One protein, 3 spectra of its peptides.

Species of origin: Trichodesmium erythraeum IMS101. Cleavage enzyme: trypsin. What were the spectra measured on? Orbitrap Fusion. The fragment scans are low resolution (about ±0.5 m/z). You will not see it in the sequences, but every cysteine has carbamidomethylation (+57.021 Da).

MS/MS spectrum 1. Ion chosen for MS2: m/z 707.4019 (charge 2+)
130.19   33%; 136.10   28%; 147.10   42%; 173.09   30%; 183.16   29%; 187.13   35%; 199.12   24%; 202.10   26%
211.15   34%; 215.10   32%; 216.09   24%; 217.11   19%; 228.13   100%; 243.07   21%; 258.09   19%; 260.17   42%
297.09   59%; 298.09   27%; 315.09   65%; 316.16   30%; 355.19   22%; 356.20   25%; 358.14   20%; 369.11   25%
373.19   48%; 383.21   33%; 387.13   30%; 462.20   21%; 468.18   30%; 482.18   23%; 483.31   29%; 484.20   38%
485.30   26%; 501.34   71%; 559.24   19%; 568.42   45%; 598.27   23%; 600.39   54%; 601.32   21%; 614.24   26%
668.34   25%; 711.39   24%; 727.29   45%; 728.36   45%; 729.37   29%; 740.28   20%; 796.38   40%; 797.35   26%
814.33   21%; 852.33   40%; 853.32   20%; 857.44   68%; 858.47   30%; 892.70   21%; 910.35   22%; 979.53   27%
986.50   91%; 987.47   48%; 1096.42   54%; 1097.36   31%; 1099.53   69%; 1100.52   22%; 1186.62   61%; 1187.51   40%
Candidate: INSLEEQVQLIK - 99%
Fragment matches:
- y1, 147.10
- b2, 228.13
- y2-NH3, 243.07
- y2, 260.17
- b3-H2O, 297.09
- b3, 315.09
- y3-H2O, 355.19
- y3-NH3, 356.20
- y3, 373.19
- y4-H2O, 483.31
- y4, 501.34
- y5, 600.39
- y5 isotope, 601.32
- b6-H2O, 668.34
- y6-NH3, 711.39
- y6, 728.36
- b7-H2O, 796.38
- b7, 814.33
- y7, 857.44
- y7 isotope, 858.47
- y8, 986.50
- y8 isotope, 987.47
- y9, 1099.53
- y9 isotope, 1100.52
- y10, 1186.62
- y10 isotope, 1187.51

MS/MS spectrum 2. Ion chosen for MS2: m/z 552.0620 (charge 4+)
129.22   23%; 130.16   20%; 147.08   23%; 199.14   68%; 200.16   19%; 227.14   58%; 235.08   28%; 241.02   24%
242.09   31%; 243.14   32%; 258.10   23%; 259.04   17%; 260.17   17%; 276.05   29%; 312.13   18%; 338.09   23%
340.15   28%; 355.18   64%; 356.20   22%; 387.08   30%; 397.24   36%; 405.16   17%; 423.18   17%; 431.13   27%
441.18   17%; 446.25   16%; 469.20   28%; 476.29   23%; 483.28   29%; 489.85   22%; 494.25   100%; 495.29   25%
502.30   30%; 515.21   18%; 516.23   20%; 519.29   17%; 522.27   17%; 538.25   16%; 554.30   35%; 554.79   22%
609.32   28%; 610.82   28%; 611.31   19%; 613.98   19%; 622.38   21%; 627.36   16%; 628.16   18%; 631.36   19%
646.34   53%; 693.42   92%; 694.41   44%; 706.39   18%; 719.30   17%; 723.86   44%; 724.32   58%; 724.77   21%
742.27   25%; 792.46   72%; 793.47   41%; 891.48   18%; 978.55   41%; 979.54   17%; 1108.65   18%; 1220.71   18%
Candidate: ILQFQEPELESVVAKPHLK - 99%
Fragment matches:
- y1, 147.08
- a2, 199.14
- b2, 227.14
- y2-H2O, 242.09
- y2-NH3, 243.14
- y2, 260.17
- b3, 355.18
- b3 isotope, 356.20
- y3, 397.24
- y8++, 446.25
- y4-H2O, 476.29
- y9++, 489.85
- y4, 494.25
- y4 isotope, 495.29
- b4, 502.30
- y10++, 554.30
- y11++, 610.82
- y5, 622.38
- y6, 693.42
- y6 isotope, 694.41
- y13++, 724.32
- y7, 792.46
- y7 isotope, 793.47
- y8, 891.48
- y9, 978.55
- y9 isotope, 979.54
- y11, 1220.71

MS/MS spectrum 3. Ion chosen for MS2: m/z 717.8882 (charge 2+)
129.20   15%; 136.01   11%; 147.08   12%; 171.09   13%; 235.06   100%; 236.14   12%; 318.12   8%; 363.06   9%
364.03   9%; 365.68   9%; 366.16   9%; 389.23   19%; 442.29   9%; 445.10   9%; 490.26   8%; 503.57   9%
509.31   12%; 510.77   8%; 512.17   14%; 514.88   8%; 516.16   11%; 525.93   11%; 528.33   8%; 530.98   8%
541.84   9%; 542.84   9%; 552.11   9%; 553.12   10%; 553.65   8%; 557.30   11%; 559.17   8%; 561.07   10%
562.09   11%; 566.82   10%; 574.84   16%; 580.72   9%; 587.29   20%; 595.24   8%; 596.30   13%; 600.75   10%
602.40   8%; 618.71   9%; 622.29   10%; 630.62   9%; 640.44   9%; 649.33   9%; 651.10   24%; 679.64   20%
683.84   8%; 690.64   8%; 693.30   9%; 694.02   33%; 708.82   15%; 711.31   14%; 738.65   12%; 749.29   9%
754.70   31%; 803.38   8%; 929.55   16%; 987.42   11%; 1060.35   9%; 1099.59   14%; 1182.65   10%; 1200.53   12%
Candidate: HPTLGENVVVGGGAK - 99%
Fragment matches:
- y1, 147.08
- b2, 235.06
- b3-H2O, 318.12
- y5, 389.23
- y7, 587.29
- y14++, 649.33
- prec-H2O++, 708.82
- b7, 749.29
- y10 or b9-H2O, 929.55
- y12, 1099.59
- y13-H2O, 1182.65
- y13 or b13-NH3, 1200.53

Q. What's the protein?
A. Serine acetyltransferase (Tery_3017, Q110A2).

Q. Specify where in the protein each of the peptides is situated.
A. HPTLGENVVVGGGAK (117-131), INSLEEQVQLIK (198-209), ILQFQEPELESVVAKPHLK (210-228).

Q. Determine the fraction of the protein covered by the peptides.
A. Of the 302 residues in the protein, the peptides cover 46, or 15%.